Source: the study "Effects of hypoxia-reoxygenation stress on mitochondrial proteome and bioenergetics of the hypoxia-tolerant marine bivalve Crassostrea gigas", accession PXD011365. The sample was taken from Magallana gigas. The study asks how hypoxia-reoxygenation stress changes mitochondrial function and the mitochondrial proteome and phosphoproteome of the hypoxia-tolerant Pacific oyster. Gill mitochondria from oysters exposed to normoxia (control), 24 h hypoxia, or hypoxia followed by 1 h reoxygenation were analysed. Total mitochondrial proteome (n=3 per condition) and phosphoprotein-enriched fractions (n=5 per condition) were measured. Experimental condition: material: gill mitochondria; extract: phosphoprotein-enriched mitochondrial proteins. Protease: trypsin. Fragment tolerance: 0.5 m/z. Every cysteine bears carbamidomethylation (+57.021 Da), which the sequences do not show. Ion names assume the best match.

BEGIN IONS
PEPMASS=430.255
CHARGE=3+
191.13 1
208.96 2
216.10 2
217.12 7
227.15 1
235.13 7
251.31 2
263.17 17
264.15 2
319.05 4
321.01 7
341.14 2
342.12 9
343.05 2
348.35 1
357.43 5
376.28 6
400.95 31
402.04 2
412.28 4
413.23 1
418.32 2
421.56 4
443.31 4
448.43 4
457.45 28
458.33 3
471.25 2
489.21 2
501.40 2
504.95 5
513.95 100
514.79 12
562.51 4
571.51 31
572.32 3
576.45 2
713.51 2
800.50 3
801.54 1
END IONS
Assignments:
- 235.13: a2+
- 263.17: b2+
- 357.43: y6++
- 376.28: b3+
- 400.95: y7++
- 457.45: y8++
- 471.25: b4-H2O+
- 513.95: y9++
- 571.51: y10++
- 576.45: b5+
- 713.51: y6+
- 800.50: y7+
- 801.54: y7+ iso1
Peptide matches:
1. FDLLSPDILKK - confident
Modifications: none
Theoretical neutral mass: 1287.7438 Da
Intensity explained: 72%
Bonds covered: 5 of 10
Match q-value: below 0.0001